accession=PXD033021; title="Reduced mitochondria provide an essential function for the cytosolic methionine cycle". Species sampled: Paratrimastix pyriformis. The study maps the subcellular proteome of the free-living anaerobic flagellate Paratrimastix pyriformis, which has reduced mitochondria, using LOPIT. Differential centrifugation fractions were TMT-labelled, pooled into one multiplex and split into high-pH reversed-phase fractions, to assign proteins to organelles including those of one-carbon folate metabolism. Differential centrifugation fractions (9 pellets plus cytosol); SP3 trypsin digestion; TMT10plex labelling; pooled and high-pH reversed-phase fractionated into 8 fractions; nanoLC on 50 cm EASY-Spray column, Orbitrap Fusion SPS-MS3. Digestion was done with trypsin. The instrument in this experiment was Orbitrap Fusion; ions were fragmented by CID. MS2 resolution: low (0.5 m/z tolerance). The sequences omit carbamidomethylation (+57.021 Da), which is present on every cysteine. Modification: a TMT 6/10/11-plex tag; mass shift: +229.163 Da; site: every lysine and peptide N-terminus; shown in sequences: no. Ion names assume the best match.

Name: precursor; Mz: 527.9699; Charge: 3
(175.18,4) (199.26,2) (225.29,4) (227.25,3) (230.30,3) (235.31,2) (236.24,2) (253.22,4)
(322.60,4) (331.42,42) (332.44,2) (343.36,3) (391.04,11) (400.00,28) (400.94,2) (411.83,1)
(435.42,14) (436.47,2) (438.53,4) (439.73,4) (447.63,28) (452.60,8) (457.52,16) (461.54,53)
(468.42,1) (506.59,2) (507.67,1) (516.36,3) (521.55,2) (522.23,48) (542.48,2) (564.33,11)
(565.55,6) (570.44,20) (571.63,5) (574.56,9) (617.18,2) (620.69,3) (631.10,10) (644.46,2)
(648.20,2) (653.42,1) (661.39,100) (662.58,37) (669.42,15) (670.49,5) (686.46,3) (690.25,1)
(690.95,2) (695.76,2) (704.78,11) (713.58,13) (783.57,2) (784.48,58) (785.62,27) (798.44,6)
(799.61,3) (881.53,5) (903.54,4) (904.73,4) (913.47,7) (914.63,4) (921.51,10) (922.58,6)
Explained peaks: 175.18: y1, 331.42: y5²⁺, 343.36: b1, 400.00: y6²⁺, 435.42: y3, 436.47: y3 isotope, 452.60: b6-H2O²⁺ or b6-NH3²⁺, 457.52: y7²⁺, 461.54: b6²⁺, 522.23: prec-H2O³⁺, 542.48: a3, 564.33: y4, 570.44: b3, 571.63: b3 isotope, 574.56: b8²⁺, 631.10: b9²⁺, 661.39: y5, 662.58: y5 isotope, 669.42: b4, 670.49: b4 isotope, 704.78: b10²⁺, 784.48: b5, 785.62: b5 isotope, 798.44: y6, 799.61: y6 isotope, 903.54: b6-H2O, 913.47: y7, 914.63: y7 isotope, 921.51: b6, 922.58: b6 isotope
ID: INLVDHPELFR
Assignment confidence: 99%
Mods: only the fixed ones
Formula: C70[13C]4H117N18[15N]O19
Calculated monoisotopic mass: 1580.8878 Da
Source protein: Actin binding protein (PAPYR_5280, A0ABQ8UHQ0)
Protein positions: 147-157
Species: Paratrimastix pyriformis